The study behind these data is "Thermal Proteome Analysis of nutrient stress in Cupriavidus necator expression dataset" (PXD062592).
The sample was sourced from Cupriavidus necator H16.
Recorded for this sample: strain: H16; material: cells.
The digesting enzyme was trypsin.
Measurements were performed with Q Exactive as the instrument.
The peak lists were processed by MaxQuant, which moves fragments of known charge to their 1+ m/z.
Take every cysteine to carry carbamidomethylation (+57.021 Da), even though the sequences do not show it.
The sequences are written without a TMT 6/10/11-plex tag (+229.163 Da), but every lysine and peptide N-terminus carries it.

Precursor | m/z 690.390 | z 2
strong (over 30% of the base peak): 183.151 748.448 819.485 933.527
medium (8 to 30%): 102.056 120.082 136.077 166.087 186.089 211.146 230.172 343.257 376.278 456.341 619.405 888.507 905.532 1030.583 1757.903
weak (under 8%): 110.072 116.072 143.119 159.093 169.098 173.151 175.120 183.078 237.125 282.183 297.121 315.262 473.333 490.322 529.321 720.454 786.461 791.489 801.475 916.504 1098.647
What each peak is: 933.527: b(6), 748.448: b(4), 819.485: b(5), 183.151: int(PI-CO), 619.405: b(3), 230.172: intact tag, 456.341: b(2), 120.082: F immonium, 343.257: b(1), 905.532: a(6), 136.077: Y immonium, 211.146: int(PI), 186.089: int(AN), 102.056: E immonium, 166.087: y(1), 1030.583: b(7), 720.454: a(4), 282.183: int(PIA), 916.504: b(6)-NH3, 315.262: a(1), 237.125: y(2), 791.489: a(5), 801.475: b(5)-H2O
First choice: LLYEANPIAF
ID confidence: high
Competing matches: none close
Modified residues: only the fixed ones | Formula: C64[13C]4H103N12[15N]O17 | Calculated mass: 1378.7699 Da | Backbone bonds with an ion: 9 of 9 | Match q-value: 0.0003 | Observed mass: 1378.765 Da | Specificity: one end was not made by the enzyme | Stretches of unproven order: none